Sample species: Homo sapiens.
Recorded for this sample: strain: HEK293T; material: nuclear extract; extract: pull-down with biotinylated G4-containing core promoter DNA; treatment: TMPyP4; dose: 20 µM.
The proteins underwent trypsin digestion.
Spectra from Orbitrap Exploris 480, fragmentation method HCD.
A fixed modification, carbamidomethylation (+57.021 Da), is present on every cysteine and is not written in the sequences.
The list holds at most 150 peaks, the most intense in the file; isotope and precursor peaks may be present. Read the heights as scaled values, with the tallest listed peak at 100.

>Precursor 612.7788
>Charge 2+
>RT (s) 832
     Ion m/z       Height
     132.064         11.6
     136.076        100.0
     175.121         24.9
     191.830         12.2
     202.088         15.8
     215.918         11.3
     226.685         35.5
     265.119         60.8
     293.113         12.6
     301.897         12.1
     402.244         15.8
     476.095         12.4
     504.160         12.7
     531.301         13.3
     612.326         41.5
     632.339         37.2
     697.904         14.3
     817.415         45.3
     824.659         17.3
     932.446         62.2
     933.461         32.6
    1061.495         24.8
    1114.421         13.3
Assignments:
136.076	Imm-Y
175.121	y1
265.119	a2
293.113	b2
402.244	y3
632.339	y5
817.415	y7
932.446	y8
1061.495	y9
Possible identities:
#1 YEDGQTEVQR, 0.99
Share of listed intensity explained: 60%
Cleavages seen: 6 of 9
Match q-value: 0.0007
Taxon: Homo sapiens
Measured neutral mass: 1223.543 Da
Termini: one end was not made by the enzyme
Order not fixed by the main ion series: G4-Q5, T6-E7, V8-Q9